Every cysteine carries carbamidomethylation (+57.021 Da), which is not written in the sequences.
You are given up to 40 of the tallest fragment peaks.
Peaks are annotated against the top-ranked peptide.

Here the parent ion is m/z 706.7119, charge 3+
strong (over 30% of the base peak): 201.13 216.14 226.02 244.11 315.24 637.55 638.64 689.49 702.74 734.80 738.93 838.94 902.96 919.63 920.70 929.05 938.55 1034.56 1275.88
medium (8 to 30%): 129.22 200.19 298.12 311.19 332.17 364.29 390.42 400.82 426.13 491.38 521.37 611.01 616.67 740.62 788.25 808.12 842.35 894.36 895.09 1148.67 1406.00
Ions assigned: y3 2+ 201.13, y6 734.80, y8 919.63, y9 1034.56, y11 1275.88, y11 2+ 638.64, y12 2+ 702.74, y14 2+ 788.25, y15 2+ 838.94, y16 2+ 902.96, b2 244.11, b3 315.24, b3-NH3 298.12, a2 216.14, y11 3+ or b4-NH3 426.13, y8 M+1 920.70
Plausible peptides:
* NEAQTVAEKLDGQSFVLIR [confident]
Calculated monoisotopic mass: 2117.1117 Da; Mass error: +1.0 ppm; Share of listed intensity explained: 50%; Bonds covered: 10 of 18; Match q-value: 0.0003; From protein: Large ribosomal subunit protein bL9 (rplI, A9W8G1); Residues: 63-81; Taxon: Methylorubrum extorquens; Observed mass: 2117.114 Da

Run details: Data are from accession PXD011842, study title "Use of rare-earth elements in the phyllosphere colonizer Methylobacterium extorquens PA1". Derived from Methylorubrum extorquens PA1. Sample details: strain: PA1; material: bacterial cells. The proteins underwent trypsin digestion. Instrument: Orbitrap Fusion; fragmentation: HCD. Low-resolution MS/MS; allow 0.5 m/z on fragment masses.